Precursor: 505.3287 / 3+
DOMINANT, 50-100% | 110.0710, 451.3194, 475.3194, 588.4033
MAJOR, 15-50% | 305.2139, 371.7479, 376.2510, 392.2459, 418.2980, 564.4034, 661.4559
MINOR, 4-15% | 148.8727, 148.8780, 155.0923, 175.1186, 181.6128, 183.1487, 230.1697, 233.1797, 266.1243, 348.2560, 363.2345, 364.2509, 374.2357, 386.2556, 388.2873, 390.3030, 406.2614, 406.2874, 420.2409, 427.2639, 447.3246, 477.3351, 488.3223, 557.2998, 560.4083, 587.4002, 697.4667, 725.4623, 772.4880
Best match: (+304.21)-AVLHQPLK(+304.21) 99%
PTMs: a TMTpro tag on the N-terminus and a TMTpro tag on K8
Precursor mass error: +0.4 ppm
Backbone bonds with an ion: 7 of 7
Protein's organism: Homo sapiens
Peaks accounted for: 110.0710 (immonium H), 266.1243 (int(HQ)), 305.2139 (tag ion), 348.2560 (a1), 363.2345 (b4 2+), 376.2510 (b1), 427.2639 (b5 2+), 447.3246 (a2), 451.3194 (y1), 475.3194 (b2), 560.4083 (a3), 564.4034 (y2), 588.4033 (b3), 661.4559 (y3), 697.4667 (a4), 725.4623 (b4), 772.4880 (y4-NH3)

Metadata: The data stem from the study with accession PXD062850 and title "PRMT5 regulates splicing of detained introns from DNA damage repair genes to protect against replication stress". The origin of the sample is Homo sapiens. Recorded for this sample: material: Merkel cell carcinoma cells. Enzymatic digestion was performed using trypsin. Mass spectrometer Orbitrap Eclipse, fragmentation HCD.